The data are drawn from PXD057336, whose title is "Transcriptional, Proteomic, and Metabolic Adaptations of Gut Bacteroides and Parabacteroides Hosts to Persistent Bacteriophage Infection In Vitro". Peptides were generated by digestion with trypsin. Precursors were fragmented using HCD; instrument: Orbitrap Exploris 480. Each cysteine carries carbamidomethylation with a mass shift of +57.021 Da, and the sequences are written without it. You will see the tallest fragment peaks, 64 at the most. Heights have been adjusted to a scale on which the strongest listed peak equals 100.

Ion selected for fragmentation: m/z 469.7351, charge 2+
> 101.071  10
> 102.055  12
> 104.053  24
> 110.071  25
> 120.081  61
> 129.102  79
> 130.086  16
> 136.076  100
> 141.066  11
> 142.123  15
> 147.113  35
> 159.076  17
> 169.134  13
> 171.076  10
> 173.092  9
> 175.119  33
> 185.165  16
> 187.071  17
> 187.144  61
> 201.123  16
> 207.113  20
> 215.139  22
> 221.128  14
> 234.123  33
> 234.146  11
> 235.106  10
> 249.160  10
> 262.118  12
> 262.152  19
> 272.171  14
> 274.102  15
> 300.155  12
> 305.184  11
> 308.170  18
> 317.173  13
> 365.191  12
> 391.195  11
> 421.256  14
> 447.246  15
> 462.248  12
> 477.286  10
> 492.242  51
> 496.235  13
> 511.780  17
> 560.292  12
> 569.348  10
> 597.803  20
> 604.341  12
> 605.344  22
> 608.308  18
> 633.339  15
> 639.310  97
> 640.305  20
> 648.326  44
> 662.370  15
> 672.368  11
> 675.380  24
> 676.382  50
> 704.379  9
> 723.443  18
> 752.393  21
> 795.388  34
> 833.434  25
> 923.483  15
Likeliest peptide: ADIFTESR
Conf.: very likely
Alternative assignments: none
Modifications: none
Mass error: +5.5 ppm
Matched peaks: 175.12 is y1 | 262.15 is y2 | 391.20 is y3 | 492.24 is y4 | 639.31 is y5 | 752.39 is y6 | 187.07 is b2 | 300.16 is b3 | 159.08 is a2 | 102.06 is immonium E | 120.08 is immonium F